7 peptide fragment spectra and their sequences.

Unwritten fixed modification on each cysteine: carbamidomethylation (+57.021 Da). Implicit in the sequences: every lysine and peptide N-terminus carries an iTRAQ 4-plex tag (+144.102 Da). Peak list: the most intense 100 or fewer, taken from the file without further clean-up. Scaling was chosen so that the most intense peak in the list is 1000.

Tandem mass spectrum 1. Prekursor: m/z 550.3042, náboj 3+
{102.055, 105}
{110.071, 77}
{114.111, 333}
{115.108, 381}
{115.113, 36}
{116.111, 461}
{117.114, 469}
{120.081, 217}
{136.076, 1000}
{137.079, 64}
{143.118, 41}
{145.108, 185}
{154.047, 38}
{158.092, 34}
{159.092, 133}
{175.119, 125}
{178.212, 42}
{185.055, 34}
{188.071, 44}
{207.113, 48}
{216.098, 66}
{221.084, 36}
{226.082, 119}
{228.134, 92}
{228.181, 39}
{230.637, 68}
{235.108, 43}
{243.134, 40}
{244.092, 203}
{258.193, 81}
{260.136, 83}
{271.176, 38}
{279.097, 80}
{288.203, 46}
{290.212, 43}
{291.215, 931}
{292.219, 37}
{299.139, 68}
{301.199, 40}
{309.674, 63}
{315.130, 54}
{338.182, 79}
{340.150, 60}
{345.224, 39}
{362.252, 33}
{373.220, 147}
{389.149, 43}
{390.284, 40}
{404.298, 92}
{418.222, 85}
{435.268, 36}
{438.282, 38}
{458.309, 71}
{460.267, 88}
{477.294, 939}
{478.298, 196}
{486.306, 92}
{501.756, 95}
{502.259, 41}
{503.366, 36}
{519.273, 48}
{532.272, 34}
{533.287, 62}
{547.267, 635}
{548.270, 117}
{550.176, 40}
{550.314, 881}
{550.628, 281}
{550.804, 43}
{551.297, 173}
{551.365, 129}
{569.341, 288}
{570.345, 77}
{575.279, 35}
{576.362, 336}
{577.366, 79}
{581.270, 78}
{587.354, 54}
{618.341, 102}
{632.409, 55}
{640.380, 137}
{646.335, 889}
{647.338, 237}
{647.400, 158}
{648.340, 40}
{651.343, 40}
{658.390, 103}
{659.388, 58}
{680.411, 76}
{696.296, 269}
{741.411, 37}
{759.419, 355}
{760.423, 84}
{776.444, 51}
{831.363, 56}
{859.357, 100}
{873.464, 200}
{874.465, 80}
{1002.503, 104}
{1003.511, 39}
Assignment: ICEVINEAVWK, secure, 99%
Modified residues: only the fixed ones
Calculated monoisotopic mass: 1647.8898 Da
Explained peaks: 102.055 immonium E, 114.111 tag reporter, 115.108 tag reporter, 115.113 tag reporter, 116.111 tag reporter, 117.114 tag reporter, 145.108 tag ion, 159.092 immonium W, 216.098 internal NE-CO, 226.082 internal NE-H2O, 228.134 internal IN, 230.637 y_2-NH3++, 244.092 internal NE, 258.193 b_1+, 291.215 y_1+, 292.219 y_1+ M+1, 315.130 internal NEA, 389.149 internal CEV, 418.222 b_2+, 460.267 y_2-NH3+, 477.294 y_2+, 478.298 y_2+ M+1, 519.273 a_3+, 547.267 b_3+, 548.270 b_3+ M+1, 576.362 y_3+, 577.366 y_3+ M+1, 618.341 a_4+, 646.335 b_4+, 647.338 b_4+ M+1, 647.400 y_4+, 648.340 b_4+ M+2, 741.411 b_5-H2O+, 759.419 b_5+, 760.423 b_5+ M+1, 776.444 y_5+, 873.464 b_6+, 874.465 b_6+ M+1, 1002.503 b_7+, 1003.511 b_7+ M+1

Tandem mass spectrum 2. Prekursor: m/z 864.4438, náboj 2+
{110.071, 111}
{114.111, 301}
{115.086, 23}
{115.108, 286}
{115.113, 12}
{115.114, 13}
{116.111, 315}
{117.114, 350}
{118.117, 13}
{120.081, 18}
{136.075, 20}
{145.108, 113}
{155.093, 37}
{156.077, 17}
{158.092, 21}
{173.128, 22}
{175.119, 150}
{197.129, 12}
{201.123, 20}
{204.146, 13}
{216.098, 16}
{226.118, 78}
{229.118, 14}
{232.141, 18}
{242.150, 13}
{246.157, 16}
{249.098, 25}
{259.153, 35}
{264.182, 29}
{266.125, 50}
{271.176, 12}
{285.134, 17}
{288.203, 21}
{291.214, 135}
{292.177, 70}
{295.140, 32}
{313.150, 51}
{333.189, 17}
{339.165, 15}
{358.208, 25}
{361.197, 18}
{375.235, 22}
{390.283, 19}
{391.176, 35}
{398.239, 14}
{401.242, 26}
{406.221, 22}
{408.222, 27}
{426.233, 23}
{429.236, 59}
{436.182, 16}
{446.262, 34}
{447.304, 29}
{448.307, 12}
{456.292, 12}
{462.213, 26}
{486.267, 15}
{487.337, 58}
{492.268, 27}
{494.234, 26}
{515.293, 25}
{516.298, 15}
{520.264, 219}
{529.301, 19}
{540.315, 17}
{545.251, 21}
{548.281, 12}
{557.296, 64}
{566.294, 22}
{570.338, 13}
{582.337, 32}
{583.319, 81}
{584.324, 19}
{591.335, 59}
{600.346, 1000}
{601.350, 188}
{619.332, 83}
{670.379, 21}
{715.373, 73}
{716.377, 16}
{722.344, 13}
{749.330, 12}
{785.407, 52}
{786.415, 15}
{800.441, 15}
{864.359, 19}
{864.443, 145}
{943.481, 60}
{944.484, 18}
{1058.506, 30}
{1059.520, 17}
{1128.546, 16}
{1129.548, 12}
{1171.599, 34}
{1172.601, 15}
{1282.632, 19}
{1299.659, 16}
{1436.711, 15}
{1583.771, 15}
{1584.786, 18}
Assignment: FHQLDIDDPQSIR, secure, 99%
Modified residues: only the fixed ones
Calculated monoisotopic mass: 1726.8760 Da
Explained peaks: 110.071 immonium H, 114.111 tag reporter, 115.108 tag reporter, 115.113 tag reporter, 115.114 tag reporter, 116.111 tag reporter, 117.114 tag reporter, 118.117 tag reporter M+1, 120.081 immonium F, 145.108 tag ion, 158.092 y_1-NH3+, 173.128 internal SI-CO, 175.119 y_1+, 201.123 internal SI, 216.098 internal QS, 226.118 internal PQ, 229.118 internal LD, 242.150 internal QL, 264.182 a_1+, 266.125 internal HQ, 271.176 y_2-NH3+, 288.203 y_2+, 292.177 b_1+, 295.140 internal PQS-H2O, 313.150 internal PQS, 358.208 y_3-NH3+, 375.235 y_3+, 401.242 a_2+, 426.233 internal PQSI, 429.236 b_2+, 486.267 y_4-NH3+, 494.234 internal HQLD, 529.301 a_3+, 557.296 b_3+, 582.337 y_5-H2O+, 583.319 y_5-NH3+, 584.324 y_5-NH3+ M+1, 600.346 y_5+, 601.350 y_5+ M+1, 670.379 b_4+, 715.373 y_6+, 716.377 y_6+ M+1, 785.407 b_5+, 786.415 b_5+ M+1, 864.443 prec++, 943.481 y_8+, 944.484 y_8+ M+1, 1058.506 y_9+, 1128.546 b_8+, 1129.548 b_8+ M+1, 1171.599 y_10+, 1172.601 y_10+ M+1, 1282.632 y_11-NH3+, 1299.659 y_11+, 1436.711 y_12+

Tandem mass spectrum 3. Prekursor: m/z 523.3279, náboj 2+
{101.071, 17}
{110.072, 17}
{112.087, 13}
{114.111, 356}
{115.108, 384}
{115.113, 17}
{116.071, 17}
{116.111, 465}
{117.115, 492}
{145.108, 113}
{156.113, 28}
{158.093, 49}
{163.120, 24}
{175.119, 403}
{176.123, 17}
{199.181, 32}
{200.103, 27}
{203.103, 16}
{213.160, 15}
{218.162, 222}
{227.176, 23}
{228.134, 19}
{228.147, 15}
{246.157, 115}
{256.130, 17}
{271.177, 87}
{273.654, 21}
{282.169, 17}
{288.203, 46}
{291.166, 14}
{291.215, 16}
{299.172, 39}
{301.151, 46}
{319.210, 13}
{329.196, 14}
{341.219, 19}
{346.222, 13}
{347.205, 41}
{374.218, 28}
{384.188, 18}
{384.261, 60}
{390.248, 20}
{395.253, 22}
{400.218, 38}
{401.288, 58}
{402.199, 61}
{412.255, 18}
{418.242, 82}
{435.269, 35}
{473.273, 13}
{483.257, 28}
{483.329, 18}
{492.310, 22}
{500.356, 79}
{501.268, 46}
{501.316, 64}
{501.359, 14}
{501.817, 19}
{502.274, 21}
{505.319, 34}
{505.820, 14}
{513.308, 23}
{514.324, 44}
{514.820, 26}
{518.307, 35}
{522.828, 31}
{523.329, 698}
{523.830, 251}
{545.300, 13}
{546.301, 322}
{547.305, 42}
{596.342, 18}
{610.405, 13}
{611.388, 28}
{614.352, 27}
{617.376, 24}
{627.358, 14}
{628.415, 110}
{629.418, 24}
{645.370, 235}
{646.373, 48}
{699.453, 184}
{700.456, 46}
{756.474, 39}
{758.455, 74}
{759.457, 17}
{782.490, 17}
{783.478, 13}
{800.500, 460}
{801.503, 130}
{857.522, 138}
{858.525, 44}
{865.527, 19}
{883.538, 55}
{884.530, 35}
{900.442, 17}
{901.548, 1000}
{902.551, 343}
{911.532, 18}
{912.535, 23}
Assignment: TTAQVLIR, secure, 99%
Modified residues: only the fixed ones
Calculated monoisotopic mass: 1044.6413 Da
Explained peaks: 101.071 immonium Q, 112.087 immonium R-NH3, 114.111 tag reporter, 115.108 tag reporter, 115.113 tag reporter, 116.111 tag reporter, 117.115 tag reporter, 145.108 tag ion, 158.093 y_1-NH3+, 175.119 y_1+, 176.123 y_1+ M+1, 199.181 internal LI-CO, 200.103 internal AQ, 213.160 internal VL, 218.162 a_1+, 227.176 internal LI, 228.134 internal QV, 246.157 b_1+, 271.177 y_2-NH3+, 288.203 y_2+, 299.172 internal AQV, 301.151 internal TAQ, 319.210 a_2+, 329.196 b_2-H2O+, 341.219 internal QVL, 347.205 b_2+, 384.261 y_3-NH3+, 390.248 a_3+, 400.218 internal TAQV, 401.288 y_3+, 412.255 internal AQVL, 418.242 b_3+, 483.329 y_4-NH3+, 500.356 y_4+, 501.359 y_4+ M+1, 514.324 prec-H2O++, 518.307 a_4+, 523.329 prec++, 523.830 prec++ M+1, 546.301 b_4+, 547.305 b_4+ M+1, 611.388 y_5-NH3+, 617.376 a_5+, 627.358 b_5-H2O+, 628.415 y_5+, 629.418 y_5+ M+1, 645.370 b_5+, 646.373 b_5+ M+1, 699.453 y_6+, 700.456 y_6+ M+1, 758.455 b_6+, 759.457 b_6+ M+1, 782.490 y_7-H2O+, 783.478 y_7-NH3+, 800.500 y_7+, 801.503 y_7+ M+1

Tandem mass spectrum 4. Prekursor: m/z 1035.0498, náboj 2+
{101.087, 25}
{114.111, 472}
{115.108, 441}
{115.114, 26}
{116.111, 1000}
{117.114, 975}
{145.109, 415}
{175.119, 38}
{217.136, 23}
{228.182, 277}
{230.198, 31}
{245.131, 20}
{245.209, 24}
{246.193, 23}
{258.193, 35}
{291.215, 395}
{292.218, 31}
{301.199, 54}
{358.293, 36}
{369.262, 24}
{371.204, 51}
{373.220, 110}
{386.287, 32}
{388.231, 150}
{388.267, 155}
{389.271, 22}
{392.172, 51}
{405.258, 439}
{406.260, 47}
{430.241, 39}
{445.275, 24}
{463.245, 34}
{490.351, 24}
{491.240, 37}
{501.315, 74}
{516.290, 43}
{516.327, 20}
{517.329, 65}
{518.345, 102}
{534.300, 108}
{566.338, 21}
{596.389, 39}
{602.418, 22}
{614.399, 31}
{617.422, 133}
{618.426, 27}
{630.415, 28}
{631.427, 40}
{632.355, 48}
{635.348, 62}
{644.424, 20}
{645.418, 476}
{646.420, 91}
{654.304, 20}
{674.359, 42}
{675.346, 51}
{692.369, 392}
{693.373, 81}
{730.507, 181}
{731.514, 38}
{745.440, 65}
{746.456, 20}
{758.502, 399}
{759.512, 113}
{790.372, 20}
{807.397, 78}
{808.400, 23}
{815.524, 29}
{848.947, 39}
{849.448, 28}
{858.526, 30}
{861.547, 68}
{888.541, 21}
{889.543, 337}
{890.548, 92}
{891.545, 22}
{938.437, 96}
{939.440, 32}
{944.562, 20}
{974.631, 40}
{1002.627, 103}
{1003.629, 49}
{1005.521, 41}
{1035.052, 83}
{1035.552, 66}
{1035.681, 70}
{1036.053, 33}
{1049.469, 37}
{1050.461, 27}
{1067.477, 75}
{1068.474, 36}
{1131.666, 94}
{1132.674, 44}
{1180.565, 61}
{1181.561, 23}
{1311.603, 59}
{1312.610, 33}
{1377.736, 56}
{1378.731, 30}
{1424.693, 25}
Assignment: IDKLMIEMDGTENK, secure, 99%
Modified residues: only the fixed ones
Calculated monoisotopic mass: 2068.0910 Da
Explained peaks: 114.111 tag reporter, 115.108 tag reporter, 115.114 tag reporter, 116.111 tag reporter, 117.114 tag reporter, 145.109 tag ion, 217.136 internal LM-CO, 230.198 a_1+, 245.131 internal LM, 258.193 b_1+, 291.215 y_1+, 292.218 y_1+ M+1, 358.293 internal KL-CO, 373.220 b_2+, 386.287 internal KL, 388.231 y_2-NH3+, 405.258 y_2+, 406.260 y_2+ M+1, 501.315 internal DKL, 516.290 y_3-H2O+, 517.329 internal KLM, 534.300 y_3+, 566.338 b_7++, 617.422 a_3+, 618.426 a_3+ M+1, 630.415 internal KLMI, 632.355 internal DKLM, 635.348 y_4+, 645.418 b_3+, 646.420 b_3+ M+1, 674.359 y_5-H2O+, 675.346 y_5-NH3+, 692.369 y_5+, 693.373 y_5+ M+1, 730.507 a_4+, 731.514 a_4+ M+1, 758.502 b_4+, 759.512 b_4+ M+1, 790.372 y_6-NH3+, 807.397 y_6+, 808.400 y_6+ M+1, 848.947 y_12++, 849.448 y_12++ M+1, 861.547 a_5+, 889.543 b_5+, 890.548 b_5+ M+1, 891.545 b_5+ M+2, 938.437 y_7+, 939.440 y_7+ M+1, 974.631 a_6+, 1002.627 b_6+, 1003.629 b_6+ M+1, 1035.052 prec++, 1035.552 prec++ M+1, 1036.053 prec++ M+2, 1049.469 y_8-H2O+, 1067.477 y_8+, 1068.474 y_8+ M+1, 1131.666 b_7+, 1132.674 b_7+ M+1, 1180.565 y_9+, 1181.561 y_9+ M+1, 1311.603 y_10+, 1312.610 y_10+ M+1, 1377.736 b_9+, 1378.731 b_9+ M+1, 1424.693 y_11+

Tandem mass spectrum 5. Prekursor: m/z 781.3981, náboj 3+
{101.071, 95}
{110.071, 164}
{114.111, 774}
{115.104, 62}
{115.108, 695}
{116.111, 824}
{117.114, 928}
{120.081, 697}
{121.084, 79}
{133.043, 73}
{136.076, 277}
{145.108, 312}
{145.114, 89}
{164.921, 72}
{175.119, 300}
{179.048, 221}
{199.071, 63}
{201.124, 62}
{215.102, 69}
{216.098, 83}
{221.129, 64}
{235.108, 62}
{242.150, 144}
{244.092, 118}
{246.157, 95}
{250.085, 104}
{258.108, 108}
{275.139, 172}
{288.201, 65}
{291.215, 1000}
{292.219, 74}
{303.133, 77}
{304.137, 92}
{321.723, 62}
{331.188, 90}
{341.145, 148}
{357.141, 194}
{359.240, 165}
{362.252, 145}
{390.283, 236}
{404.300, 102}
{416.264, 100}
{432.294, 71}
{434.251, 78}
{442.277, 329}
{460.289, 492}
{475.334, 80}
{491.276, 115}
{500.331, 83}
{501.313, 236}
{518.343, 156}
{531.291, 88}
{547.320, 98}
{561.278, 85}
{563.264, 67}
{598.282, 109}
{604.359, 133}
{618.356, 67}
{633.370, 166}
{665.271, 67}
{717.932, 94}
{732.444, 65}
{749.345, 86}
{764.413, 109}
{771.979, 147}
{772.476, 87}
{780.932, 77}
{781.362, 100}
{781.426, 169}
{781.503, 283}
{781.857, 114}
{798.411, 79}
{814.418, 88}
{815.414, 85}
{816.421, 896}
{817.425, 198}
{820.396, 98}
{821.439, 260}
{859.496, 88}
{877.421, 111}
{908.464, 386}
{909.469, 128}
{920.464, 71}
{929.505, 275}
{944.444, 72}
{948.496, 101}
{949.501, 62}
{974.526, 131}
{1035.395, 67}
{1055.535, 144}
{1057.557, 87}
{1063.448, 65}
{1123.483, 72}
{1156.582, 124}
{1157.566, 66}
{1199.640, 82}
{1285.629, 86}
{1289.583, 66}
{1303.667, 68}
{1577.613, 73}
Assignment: TLTPSGDLQETFSGMDQVK, secure, 99%
Modified residues: only the fixed ones
Calculated monoisotopic mass: 2341.1715 Da
Explained peaks: 101.071 immonium Q, 114.111 tag reporter, 115.104 tag reporter, 115.108 tag reporter, 116.111 tag reporter, 117.114 tag reporter, 120.081 immonium F, 121.084 immonium F M+1, 145.108 tag ion, 216.098 internal DQ-CO, 235.108 internal FS, 242.150 internal LQ, 244.092 internal DQ, 246.157 b_1+, 258.108 internal QE, 291.215 y_1+, 292.219 y_1+ M+1, 357.141 internal PSGD, 359.240 b_2+, 390.283 y_2+, 432.294 a_3+, 442.277 b_3-H2O+, 460.289 b_3+, 500.331 y_3-H2O+, 501.313 y_3-NH3+, 518.343 y_3+, 598.282 internal PSGDLQ, 633.370 y_4+, 764.413 y_5+, 798.411 b_7-H2O+, 816.421 b_7+, 817.425 b_7+ M+1, 821.439 y_6+, 908.464 y_7+, 909.469 y_7+ M+1, 929.505 b_8+, 1055.535 y_8+, 1057.557 b_9+, 1156.582 y_9+, 1285.629 y_10+

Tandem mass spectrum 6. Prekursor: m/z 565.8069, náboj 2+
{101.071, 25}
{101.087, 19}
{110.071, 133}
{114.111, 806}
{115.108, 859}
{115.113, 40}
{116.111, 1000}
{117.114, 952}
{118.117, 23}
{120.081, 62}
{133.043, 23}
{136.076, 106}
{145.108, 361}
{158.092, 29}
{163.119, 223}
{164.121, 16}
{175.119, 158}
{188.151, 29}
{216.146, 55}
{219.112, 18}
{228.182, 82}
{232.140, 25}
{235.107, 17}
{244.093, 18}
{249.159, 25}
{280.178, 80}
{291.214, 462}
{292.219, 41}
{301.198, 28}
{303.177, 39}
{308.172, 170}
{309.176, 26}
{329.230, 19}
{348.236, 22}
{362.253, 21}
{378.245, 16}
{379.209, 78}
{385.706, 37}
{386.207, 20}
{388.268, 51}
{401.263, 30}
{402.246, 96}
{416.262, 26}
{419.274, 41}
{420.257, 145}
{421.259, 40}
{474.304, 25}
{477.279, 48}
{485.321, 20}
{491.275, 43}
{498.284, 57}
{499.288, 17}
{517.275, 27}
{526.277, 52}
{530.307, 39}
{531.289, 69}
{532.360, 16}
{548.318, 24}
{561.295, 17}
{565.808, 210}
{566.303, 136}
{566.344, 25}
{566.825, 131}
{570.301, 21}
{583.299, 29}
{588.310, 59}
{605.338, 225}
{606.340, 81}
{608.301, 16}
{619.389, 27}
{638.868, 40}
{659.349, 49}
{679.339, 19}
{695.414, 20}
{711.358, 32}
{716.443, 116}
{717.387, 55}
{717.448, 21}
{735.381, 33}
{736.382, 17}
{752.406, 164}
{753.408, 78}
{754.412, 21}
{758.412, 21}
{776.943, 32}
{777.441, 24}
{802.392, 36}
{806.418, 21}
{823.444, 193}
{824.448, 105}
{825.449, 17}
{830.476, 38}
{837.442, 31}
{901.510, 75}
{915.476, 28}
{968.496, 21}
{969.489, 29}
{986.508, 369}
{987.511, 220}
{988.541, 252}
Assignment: YAFGQEK, secure, 99%
Modified residues: only the fixed ones
Calculated monoisotopic mass: 1129.6011 Da
Explained peaks: 101.071 immonium Q, 114.111 tag reporter, 115.108 tag reporter, 115.113 tag reporter, 116.111 tag reporter, 117.114 tag reporter, 118.117 tag reporter M+1, 120.081 immonium F, 136.076 immonium Y, 145.108 tag ion, 280.178 a_1+, 291.214 y_1+, 292.219 y_1+ M+1, 308.172 b_1+, 309.176 b_1+ M+1, 379.209 b_2+, 402.246 y_2-H2O+, 420.257 y_2+, 421.259 y_2+ M+1, 498.284 a_3+, 499.288 a_3+ M+1, 526.277 b_3+, 530.307 y_3-H2O+, 531.289 y_3-NH3+, 548.318 y_3+, 565.808 prec++, 583.299 b_4+, 588.310 y_4-NH3+, 605.338 y_4+, 606.340 y_4+ M+1, 711.358 b_5+, 735.381 y_5-NH3+, 736.382 y_5-NH3+ M+1, 752.406 y_5+, 753.408 y_5+ M+1, 754.412 y_5+ M+2, 806.418 y_6-NH3+, 823.444 y_6+, 824.448 y_6+ M+1, 825.449 y_6+ M+2

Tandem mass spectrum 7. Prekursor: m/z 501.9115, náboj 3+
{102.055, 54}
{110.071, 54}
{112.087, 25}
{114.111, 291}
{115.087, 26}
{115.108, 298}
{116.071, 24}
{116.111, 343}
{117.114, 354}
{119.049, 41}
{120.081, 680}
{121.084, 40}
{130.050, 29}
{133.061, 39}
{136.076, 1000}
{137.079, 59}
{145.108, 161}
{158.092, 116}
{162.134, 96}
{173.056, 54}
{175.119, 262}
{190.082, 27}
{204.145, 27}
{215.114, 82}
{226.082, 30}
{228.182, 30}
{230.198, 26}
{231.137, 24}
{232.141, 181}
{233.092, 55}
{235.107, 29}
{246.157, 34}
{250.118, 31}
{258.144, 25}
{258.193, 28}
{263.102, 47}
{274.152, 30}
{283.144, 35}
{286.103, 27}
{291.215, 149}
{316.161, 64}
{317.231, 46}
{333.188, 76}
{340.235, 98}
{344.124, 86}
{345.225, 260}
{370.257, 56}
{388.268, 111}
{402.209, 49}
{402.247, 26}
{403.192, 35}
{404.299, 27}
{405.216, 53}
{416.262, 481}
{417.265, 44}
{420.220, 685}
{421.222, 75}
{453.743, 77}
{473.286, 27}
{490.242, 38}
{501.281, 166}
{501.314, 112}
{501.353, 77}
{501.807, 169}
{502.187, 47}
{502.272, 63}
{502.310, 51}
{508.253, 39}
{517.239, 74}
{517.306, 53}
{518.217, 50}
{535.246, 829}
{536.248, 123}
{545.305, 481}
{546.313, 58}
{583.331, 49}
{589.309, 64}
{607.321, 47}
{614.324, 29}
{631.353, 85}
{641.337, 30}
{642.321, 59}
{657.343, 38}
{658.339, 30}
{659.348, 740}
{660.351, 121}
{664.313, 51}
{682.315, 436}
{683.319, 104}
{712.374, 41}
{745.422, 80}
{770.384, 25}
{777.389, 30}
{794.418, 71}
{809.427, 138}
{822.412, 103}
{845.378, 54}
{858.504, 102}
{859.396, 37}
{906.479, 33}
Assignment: SLAENYFDSTGR, secure, 99%
Modified residues: only the fixed ones
Calculated monoisotopic mass: 1502.7123 Da
Explained peaks: 102.055 immonium E, 112.087 immonium R-NH3, 114.111 tag reporter, 115.108 tag reporter, 116.111 tag reporter, 117.114 tag reporter, 120.081 immonium F, 121.084 immonium F M+1, 136.076 immonium Y, 137.079 immonium Y M+1, 145.108 tag ion, 158.092 y_1-NH3+, 175.119 y_1+, 204.145 a_1+, 215.114 y_2-NH3+, 232.141 b_1+, 235.107 internal FD-CO, 263.102 internal FD, 316.161 y_3-NH3+, 317.231 a_2+, 333.188 y_3+, 345.225 b_2+, 388.268 a_3+, 402.209 y_4-H2O+, 403.192 y_4-NH3+, 416.262 b_3+, 417.265 b_3+ M+1, 420.220 y_4+, 421.222 y_4+ M+1, 517.239 y_5-H2O+, 517.306 a_4+, 518.217 y_5-NH3+, 535.246 y_5+, 536.248 y_5+ M+1, 545.305 b_4+, 546.313 b_4+ M+1, 631.353 a_5+, 641.337 b_5-H2O+, 642.321 b_5-NH3+, 659.348 b_5+, 660.351 b_5+ M+1, 682.315 y_6+, 683.319 y_6+ M+1, 794.418 a_6+, 822.412 b_6+, 845.378 y_7+

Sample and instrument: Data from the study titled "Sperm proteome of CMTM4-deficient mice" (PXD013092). Taxon: Mus musculus. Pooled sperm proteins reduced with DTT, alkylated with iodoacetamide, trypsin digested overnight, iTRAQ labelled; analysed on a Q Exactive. Experimental condition: material: sperm; itraq mix: Cmtm4 knockout and wild type. Protein cleavage by trypsin. MS used: Q Exactive.